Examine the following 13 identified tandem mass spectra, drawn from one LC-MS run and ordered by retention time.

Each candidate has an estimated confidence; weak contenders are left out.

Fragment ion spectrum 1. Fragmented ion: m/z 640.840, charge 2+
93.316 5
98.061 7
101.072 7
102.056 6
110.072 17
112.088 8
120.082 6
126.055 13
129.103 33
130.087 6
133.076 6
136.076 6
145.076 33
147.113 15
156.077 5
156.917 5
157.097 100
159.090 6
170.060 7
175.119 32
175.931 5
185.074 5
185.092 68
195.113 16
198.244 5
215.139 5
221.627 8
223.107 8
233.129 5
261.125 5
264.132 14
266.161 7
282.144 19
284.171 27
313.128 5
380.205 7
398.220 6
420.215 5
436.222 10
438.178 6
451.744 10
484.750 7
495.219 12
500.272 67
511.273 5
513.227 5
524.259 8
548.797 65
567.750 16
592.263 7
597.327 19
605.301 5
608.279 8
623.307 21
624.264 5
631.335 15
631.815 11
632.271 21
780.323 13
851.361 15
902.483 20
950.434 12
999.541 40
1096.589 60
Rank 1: SPPPPYPGNARK, high
Explained intensity: 56%
Bond coverage: 5 of 11
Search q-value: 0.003
Species: Homo sapiens
What each peak is: 147.113 [y1]; 902.483 [y8]; 451.744 [y8++]; 999.541 [y9]; 500.272 [y9++]; 1096.589 [y10]; 548.797 [y10++]; 597.327 [y11++]; 185.092 [b2]; 282.144 [b3]; 129.103 [y1-H2O]; 130.087 [y1-NH3]; 264.132 [b3-H2O]; 157.097 [a2]; 195.113 [internal-PP]; 233.129 [internal-PY-CO]; 261.125 [internal-PY]; 112.088 [immonium R-NH3]; 136.076 [immonium Y]

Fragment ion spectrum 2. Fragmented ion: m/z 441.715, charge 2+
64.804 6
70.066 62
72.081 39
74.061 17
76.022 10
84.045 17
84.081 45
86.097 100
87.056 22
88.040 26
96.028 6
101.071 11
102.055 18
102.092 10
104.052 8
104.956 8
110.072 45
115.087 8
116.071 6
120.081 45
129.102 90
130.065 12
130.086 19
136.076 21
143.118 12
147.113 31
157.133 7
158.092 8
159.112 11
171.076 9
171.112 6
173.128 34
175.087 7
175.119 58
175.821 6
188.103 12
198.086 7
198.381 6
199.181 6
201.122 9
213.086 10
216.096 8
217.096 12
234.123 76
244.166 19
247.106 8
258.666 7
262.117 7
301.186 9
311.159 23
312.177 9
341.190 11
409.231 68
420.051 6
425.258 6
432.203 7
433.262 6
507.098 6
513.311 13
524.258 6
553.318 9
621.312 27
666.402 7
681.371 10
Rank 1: NFPDPHR, very high
Explained intensity: 39%
Bond coverage: 5 of 6
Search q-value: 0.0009
Species: Homo sapiens
What each peak is: 175.119 [y1]; 312.177 [y2]; 409.231 [y3]; 524.258 [y4]; 621.312 [y5]; 311.159 [y5++]; 262.117 [b2]; 158.092 [y1-NH3]; 87.056 [a1]; 234.123 [a2]; 70.066 [immonium P]; 88.040 [immonium D]; 110.072 [immonium H]; 120.081 [immonium F]

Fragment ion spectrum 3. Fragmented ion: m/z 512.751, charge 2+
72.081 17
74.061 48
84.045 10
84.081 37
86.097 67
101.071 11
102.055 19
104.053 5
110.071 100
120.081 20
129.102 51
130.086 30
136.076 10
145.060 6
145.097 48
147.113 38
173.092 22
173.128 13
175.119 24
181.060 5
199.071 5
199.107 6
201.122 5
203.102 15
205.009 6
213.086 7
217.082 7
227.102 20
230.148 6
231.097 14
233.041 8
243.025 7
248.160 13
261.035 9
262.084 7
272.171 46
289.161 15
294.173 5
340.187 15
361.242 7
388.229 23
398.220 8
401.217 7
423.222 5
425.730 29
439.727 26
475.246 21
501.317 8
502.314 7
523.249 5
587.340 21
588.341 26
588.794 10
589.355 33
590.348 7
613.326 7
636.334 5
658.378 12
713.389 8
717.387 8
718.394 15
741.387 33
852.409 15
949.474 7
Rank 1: TASEINFDK, very high
Explained intensity: 36%
Bond coverage: 4 of 8
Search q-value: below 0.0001
Species: Homo sapiens
What each peak is: 147.113 [y1]; 523.249 [y4]; 636.334 [y5]; 852.409 [y7]; 173.092 [b2]; 129.102 [y1-H2O]; 130.086 [y1-NH3]; 74.061 [a1]; 145.097 [a2]; 84.045 [immonium E-H2O]; 84.081 [immonium K-NH3]; 86.097 [immonium L/I]; 102.055 [immonium E]; 120.081 [immonium F]
Apparently also in the isolation window: IDRLDGAHAPELTK/3 at m/z 512.61, with 248.160 [y2]; 361.242 [y3]; 587.340 [y5]; 613.326 [b5]; 658.378 [y6]; 741.387 [b7]

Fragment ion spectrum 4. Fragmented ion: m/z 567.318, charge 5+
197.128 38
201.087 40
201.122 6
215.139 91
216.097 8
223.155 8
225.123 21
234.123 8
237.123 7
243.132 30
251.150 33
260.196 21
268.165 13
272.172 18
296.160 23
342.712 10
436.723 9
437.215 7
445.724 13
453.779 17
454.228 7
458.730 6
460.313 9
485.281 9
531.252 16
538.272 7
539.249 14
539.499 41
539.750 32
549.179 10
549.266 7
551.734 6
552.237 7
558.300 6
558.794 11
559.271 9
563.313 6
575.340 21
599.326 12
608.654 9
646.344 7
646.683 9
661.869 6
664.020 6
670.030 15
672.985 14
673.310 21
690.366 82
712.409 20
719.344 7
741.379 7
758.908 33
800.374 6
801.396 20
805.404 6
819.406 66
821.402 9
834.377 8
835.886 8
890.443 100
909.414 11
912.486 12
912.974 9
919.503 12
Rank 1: SGLRGQLLALTIQHEKPDLEEQKTK, high
Explained intensity: 8%
Bond coverage: 7 of 24
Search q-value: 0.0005
Species: Homo sapiens
What each peak is: 741.379 [y12++]; 805.404 [y13++]; 912.486 [y15++]; 608.654 [y15+++]; 646.344 [y16+++]; 670.030 [y17+++]; 599.326 [b6]; 712.409 [b7]; 646.683 [y16+++ M+1]
Apparently also in the isolation window: ELAEDDSILK/2 at m/z 566.79, with 243.132 [b2]; 260.196 [y2]; 460.313 [y4]; 575.340 [y5]; 690.366 [y6]; 819.406 [y7]; 890.443 [y8]

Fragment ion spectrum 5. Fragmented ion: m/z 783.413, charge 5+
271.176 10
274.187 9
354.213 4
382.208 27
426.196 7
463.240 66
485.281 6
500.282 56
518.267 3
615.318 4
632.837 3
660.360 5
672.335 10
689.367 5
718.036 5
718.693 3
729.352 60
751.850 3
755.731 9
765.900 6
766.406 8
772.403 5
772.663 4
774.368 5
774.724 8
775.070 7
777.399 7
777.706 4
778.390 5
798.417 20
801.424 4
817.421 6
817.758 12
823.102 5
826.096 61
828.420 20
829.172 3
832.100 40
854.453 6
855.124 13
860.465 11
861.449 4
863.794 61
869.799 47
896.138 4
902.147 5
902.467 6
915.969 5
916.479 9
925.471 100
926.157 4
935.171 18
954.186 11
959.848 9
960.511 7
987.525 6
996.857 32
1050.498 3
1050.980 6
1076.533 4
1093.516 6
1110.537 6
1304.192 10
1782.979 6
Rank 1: LREGAAPGAARPTAPNAQTPSHLGATLPVGQPVGGDPEVR, high
Explained intensity: 66%
Bond coverage: 19 of 39
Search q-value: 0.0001
Species: Homo sapiens
What each peak is: 274.187 [y2]; 500.282 [y4]; 615.318 [y5]; 672.335 [y6]; 729.352 [y7]; 828.420 [y8]; 925.471 [y9]; 463.240 [y9++]; 1110.537 [y11]; 660.360 [b14++]; 765.900 [b16++]; 801.424 [b17++]; 915.969 [b19++]; 718.036 [b22+++]; 755.731 [b23+++]; 798.417 [b25+++]; 832.100 [b26+++]; 1304.192 [b27++]; 869.799 [b27+++]; 902.147 [b28+++]; 935.171 [b29+++]; 954.186 [b30+++]; 996.857 [b31+++]; 518.267 [y10-H2O++]; 1093.516 [y11-NH3]; 382.208 [b3-NH3]; 426.196 [internal-PVGGD]; 766.406 [b16++ M+1]; 916.479 [b19++ M+1]

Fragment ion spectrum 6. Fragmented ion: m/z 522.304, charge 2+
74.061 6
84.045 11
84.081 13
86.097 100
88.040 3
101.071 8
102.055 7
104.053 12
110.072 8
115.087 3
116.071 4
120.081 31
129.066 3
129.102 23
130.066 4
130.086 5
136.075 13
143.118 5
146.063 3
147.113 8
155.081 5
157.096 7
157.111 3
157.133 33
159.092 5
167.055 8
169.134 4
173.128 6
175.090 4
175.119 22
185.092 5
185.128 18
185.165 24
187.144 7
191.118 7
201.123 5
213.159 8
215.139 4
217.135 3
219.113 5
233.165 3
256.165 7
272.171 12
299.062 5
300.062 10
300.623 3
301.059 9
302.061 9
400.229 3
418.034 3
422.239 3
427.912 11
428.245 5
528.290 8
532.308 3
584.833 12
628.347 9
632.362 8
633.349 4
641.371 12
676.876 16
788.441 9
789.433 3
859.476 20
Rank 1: AIAFLQQPR, very high
Explained intensity: 48%
Bond coverage: 7 of 8
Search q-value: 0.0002
Species: Homo sapiens
What each peak is: 175.119 [y1]; 272.171 [y2]; 400.229 [y3]; 528.290 [y4]; 641.371 [y5]; 788.441 [y6]; 859.476 [y7]; 185.128 [b2]; 256.165 [b3]; 157.133 [a2]; 191.118 [internal-AF-CO]; 219.113 [internal-AF]; 84.045 [immonium Q-NH3]; 86.097 [immonium L/I]; 101.071 [immonium Q]; 120.081 [immonium F]

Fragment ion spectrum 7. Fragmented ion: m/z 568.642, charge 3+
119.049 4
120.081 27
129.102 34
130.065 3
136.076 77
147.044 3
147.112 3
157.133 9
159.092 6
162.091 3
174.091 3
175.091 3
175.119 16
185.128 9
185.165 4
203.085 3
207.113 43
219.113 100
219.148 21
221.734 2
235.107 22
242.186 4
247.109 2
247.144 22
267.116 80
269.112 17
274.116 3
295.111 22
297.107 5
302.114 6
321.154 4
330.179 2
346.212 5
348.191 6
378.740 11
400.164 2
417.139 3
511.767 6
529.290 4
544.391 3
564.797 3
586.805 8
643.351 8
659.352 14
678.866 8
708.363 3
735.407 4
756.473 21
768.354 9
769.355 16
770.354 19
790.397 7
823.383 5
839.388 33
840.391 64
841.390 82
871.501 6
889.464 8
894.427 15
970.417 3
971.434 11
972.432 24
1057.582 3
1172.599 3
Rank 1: SFLALDWDPDLKKR, very high
Explained intensity: 21%
Bond coverage: 9 of 13
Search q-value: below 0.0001
Species: Homo sapiens
What each peak is: 175.119 [y1]; 544.391 [y4]; 756.473 [y6]; 378.740 [y6++]; 871.501 [y7]; 1057.582 [y8]; 529.290 [y8++]; 1172.599 [y9]; 586.805 [y9++]; 643.351 [y10++]; 678.866 [y11++]; 735.407 [y12++]; 235.107 [b2]; 348.191 [b3]; 330.179 [b3-H2O]; 207.113 [a2]; 417.139 [internal-DWD]; 120.081 [immonium F]; 159.092 [immonium W]
Apparently also in the isolation window: VFVMPNGMLK/2 at m/z 568.30, with 147.112 [y1]; 247.144 [b2]; 346.212 [b3]; 659.352 [y6]; 790.397 [y7]; 889.464 [y8]

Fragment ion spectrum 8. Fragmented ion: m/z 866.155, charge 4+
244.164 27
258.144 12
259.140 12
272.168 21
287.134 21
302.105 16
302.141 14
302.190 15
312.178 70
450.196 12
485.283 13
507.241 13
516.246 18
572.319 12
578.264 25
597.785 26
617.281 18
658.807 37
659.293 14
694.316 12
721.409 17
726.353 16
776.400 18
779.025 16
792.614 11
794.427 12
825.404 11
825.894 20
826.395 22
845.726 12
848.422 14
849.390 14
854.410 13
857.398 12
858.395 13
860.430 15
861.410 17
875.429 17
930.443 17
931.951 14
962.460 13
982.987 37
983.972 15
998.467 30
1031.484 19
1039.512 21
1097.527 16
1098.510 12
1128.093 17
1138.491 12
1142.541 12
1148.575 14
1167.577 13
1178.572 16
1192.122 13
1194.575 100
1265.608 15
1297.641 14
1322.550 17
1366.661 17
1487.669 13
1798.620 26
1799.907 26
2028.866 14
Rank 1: TGGAYGEDLGADYNLSQVCDGKVSVHVIEGDHR, high
Explained intensity: 21%
Bond coverage: 9 of 32
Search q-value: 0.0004
Species: Homo sapiens
What each peak is: 312.178 [y2]; 726.353 [y6]; 1148.575 [y10]; 825.894 [y15++]; 875.429 [y16++]; 982.987 [y18++]; 1039.512 [y19++]; 287.134 [b4]; 450.196 [b5]; 259.140 [a4]; 826.395 [y15++ M+1]

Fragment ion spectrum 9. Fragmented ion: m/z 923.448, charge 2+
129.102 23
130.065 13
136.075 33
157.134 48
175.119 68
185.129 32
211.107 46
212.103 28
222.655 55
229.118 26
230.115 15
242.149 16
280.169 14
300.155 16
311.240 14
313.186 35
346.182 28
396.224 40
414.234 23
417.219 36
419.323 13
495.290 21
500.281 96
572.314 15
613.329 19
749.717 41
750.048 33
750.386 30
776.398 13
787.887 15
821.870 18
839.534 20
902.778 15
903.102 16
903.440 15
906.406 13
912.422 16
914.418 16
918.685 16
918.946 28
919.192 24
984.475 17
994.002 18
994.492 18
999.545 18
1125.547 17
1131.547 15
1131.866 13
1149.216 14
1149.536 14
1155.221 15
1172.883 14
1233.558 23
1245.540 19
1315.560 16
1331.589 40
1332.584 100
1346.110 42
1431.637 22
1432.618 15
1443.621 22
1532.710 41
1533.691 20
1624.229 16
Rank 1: AIQTVSCLLQGPCDAGNR, high
Explained intensity: 21%
Bond coverage: 6 of 17
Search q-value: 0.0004
Species: Homo sapiens
What each peak is: 175.119 [y1]; 346.182 [y3]; 417.219 [y4]; 185.129 [b2]; 313.186 [b3]; 414.234 [b4]; 1125.547 [y11-H2O]; 396.224 [b4-H2O]; 495.290 [b5-H2O]; 157.134 [a2]

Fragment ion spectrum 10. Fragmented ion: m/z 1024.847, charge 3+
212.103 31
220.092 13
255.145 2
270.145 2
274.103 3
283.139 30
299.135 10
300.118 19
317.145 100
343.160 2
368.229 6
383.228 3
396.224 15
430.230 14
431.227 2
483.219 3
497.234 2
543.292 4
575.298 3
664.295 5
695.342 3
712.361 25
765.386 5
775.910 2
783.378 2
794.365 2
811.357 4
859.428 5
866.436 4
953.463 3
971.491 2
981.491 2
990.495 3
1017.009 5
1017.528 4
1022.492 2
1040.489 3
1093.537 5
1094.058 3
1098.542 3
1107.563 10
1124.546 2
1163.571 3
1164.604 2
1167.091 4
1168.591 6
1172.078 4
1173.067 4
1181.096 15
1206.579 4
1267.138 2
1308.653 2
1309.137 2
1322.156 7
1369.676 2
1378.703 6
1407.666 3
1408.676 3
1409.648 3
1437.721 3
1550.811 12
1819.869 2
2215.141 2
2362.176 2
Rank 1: DGTLGALHTSSKPTALPSASSAYFPGQLPNS, very high
Explained intensity: 83%
Bond coverage: 15 of 30
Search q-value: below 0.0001
Species: Homo sapiens
What each peak is: 220.092 [y2]; 317.145 [y3]; 430.230 [y4]; 712.361 [y7]; 859.428 [y8]; 1022.492 [y9]; 1093.537 [y10]; 1017.009 [y20++]; 274.103 [b3]; 765.386 [b8]; 866.436 [b9]; 953.463 [b10]; 1040.489 [b11]; 1168.591 [b12]; 1437.721 [b15]; 1550.811 [b16]; 775.910 [b16++]; 990.495 [b21++]; 1107.563 [b23++]; 1181.096 [b24++]; 1322.156 [b27++]; 1378.703 [b28++]; 299.135 [y3-H2O]; 300.118 [y3-NH3]; 695.342 [y7-NH3]; 1407.666 [y14-H2O]; 497.234 [b6-H2O]; 981.491 [b21-H2O++]; 1098.542 [b23-H2O++]; 1172.078 [b24-H2O++]; 1369.676 [b28-H2O++]; 212.103 [internal-PN]; 270.145 [internal-PTA]; 283.139 [internal-PGQ]; 343.160 [internal-PSAS]; 383.228 [internal-PTAL]; 396.224 [internal-PGQL]; 1408.676 [y14-H2O M+1]

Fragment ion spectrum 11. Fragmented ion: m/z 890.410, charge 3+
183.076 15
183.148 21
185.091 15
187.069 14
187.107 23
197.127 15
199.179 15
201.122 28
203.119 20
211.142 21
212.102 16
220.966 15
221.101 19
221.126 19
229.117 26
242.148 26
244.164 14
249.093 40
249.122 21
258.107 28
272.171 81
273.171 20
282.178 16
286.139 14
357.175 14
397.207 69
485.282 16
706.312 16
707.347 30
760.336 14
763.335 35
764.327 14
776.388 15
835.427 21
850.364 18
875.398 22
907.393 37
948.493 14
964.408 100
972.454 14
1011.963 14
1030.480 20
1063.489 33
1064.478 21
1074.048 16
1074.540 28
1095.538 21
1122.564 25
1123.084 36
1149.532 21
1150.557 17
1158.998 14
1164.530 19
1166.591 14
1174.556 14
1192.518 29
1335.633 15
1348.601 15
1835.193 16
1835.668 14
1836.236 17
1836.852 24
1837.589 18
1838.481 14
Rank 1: DVPLADPGLDNDVGVEVGGSGGCLEER, high
Explained intensity: 28%
Bond coverage: 8 of 26
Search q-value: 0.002
Species: Homo sapiens
What each peak is: 706.312 [y6]; 763.335 [y7]; 850.364 [y8]; 907.393 [y9]; 964.408 [y10]; 1063.489 [y11]; 1192.518 [y12]; 1348.601 [y14]; 187.107 [a2]; 282.178 [internal-PLA]; 286.139 [internal-GLD]; 397.207 [internal-PLAD]

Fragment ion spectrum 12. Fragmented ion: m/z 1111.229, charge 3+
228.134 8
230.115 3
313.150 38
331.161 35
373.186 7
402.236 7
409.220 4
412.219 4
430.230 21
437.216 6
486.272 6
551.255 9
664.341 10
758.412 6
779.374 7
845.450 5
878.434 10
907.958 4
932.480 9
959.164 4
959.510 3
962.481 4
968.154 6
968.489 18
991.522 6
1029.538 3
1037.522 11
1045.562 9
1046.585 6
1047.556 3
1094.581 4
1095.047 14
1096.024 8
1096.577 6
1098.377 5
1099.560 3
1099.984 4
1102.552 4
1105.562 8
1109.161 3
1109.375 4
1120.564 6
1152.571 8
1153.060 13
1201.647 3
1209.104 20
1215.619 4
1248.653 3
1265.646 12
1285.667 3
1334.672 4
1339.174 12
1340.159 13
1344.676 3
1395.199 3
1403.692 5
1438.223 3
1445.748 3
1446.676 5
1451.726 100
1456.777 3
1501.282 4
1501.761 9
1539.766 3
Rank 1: TTQVPQFILDDFIQNDRAAECNIVVTQPR, high
Explained intensity: 58%
Bond coverage: 10 of 28
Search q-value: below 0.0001
Species: Homo sapiens
What each peak is: 1029.538 [y9]; 1456.777 [y13]; 1037.522 [y18++]; 1095.047 [y19++]; 1152.571 [y20++]; 1209.104 [y21++]; 1265.646 [y22++]; 1339.174 [y23++]; 1451.726 [y25++]; 1501.282 [y26++]; 331.161 [b3]; 430.230 [b4]; 313.150 [b3-H2O]; 412.219 [b4-H2O]; 1501.761 [b13-NH3]; 402.236 [a4]; 1105.562 [prec-NH3+++]; 228.134 [internal-QV]; 230.115 [internal-TQ]; 373.186 [internal-PQF]; 486.272 [internal-PQFI]

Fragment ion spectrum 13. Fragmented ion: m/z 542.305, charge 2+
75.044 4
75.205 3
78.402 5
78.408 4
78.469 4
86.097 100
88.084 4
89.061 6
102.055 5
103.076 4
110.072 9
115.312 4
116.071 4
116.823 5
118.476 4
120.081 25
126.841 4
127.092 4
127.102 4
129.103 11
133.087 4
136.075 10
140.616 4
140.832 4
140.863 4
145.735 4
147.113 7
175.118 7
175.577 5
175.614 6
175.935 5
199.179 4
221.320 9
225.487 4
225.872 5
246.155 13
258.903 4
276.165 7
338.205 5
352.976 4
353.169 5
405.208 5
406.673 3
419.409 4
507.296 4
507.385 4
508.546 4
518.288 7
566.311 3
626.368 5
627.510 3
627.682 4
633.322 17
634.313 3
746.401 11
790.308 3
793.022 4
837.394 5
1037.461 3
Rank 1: [-17.0265]-QLIIDLETR, very high
Explained intensity: 40%
Bond coverage: 6 of 8
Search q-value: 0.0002
Species: Homo sapiens
What each peak is: 175.118 [y1]; 276.165 [y2]; 405.208 [y3]; 518.288 [y4]; 633.322 [y5]; 746.401 [y6]; 338.205 [b3]; 566.311 [b5]; 86.097 [immonium L/I]; 102.055 [immonium E]

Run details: The biological source of the sample is Homo sapiens. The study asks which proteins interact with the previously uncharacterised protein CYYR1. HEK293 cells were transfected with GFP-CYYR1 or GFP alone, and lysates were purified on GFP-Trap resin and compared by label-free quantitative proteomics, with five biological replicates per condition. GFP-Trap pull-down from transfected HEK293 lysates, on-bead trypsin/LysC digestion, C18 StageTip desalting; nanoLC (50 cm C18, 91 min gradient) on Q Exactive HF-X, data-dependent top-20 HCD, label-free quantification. The sample: strain: HEK293; material: cell lysate; extract: GFP-Trap affinity pull-down. Peptides were generated by digestion with trypsin. Which instrument and fragmentation? Q Exactive HF-X and HCD.